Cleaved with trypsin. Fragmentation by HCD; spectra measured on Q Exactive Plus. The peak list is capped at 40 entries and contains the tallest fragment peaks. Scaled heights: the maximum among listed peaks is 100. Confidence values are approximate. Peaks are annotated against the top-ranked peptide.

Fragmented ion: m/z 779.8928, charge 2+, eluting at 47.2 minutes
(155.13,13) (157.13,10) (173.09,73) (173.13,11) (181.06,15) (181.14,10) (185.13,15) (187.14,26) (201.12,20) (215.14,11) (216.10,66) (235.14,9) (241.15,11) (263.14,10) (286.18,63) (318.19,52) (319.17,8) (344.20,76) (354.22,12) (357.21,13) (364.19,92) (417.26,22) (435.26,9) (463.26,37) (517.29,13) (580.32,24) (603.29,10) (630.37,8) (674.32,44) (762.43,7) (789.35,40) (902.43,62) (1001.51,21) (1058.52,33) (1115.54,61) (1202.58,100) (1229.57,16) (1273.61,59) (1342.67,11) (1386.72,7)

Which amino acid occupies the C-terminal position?
Residue: arginine (R).

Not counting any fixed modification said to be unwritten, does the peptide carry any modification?
Reportable modification: yes; a heavy SILAC label on R16.

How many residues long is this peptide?
Number of residues: 16.

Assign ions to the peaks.
- 181.14: y1 +R[+6.0201]
- 344.20: y2 +Y
- 603.29: y5 +SGD
- 674.32: y6 +A
- 789.35: y7 +D
- 902.43: y8 +L
- 1001.51: y9 +V
- 1058.52: y10 +G
- 1115.54: y11 +G
- 1202.58: y12 +S
- 1273.61: y13 +A
- 173.09: b2 +TA
- 286.18: b3 +L
- 357.21: b4 +A
- 157.13: internal AL-CO
- 185.13: internal AL
- 216.10: internal ASG

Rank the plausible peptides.
TALASGGVLDASGDYR[+6.0201] (99%)

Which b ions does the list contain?
b2, b3 and b4.

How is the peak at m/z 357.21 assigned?
m/z 357.21 is due to b4, that is, the first 4 residues (TALA), charge 1+.

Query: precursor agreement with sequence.
-1.3 ppm, based on a calculated m/z of 779.8938.